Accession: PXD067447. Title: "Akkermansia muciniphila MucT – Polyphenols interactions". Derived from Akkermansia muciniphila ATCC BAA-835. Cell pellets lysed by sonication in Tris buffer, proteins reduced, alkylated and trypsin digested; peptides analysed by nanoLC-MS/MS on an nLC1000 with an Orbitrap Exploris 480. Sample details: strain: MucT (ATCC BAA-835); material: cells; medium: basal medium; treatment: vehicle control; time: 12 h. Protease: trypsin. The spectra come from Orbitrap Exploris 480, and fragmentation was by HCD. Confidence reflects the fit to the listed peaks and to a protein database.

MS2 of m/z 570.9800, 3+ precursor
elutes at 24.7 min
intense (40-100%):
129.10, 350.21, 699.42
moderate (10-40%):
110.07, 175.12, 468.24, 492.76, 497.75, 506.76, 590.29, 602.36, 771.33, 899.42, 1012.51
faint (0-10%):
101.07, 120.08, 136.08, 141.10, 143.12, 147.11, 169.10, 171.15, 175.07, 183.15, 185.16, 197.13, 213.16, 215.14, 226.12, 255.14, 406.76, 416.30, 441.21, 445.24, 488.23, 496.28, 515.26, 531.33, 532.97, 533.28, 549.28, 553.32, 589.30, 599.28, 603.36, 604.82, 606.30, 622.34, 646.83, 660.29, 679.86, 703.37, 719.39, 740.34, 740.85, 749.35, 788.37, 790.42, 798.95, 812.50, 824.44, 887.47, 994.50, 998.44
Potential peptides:
1. [Gln->pyro-Glu]-QLKDMGDKLPADLKR [0.50]
2. [Gln->pyro-Glu]-QLKDMGDKIPADLKR [0.50]
I/L variants: identical fragment masses.
Precursor neutral mass: 1709.918 Da
What each peak is for the leading candidate: 699.42 = y6; 350.21 = y6^2; 771.33 = b7; 899.42 = b8; 497.75 = b9-18^2; 602.36 = y5; 175.12 = y1; 506.76 = b9^2; 468.24 = b4; 1012.51 = b9; 416.30 = y3; 101.07 = immonium Q; 622.34 = y11^2; 812.50 = y7; 994.50 = b9-18; 599.28 = b5; 197.13 = a2; 679.86 = y12^2; 141.10 = internal PA-28; 406.76 = y7^2; 169.10 = internal PA; 441.21 = b8-18^2; 496.28 = y13^3
Probable co-eluting peptide: DSQPLTVKPSSLPQKLDKPALGPNYR [z=5] - 549.28 = y4; 606.30 = y5; 719.39 = y6; 790.42 = y7; 887.47 = y8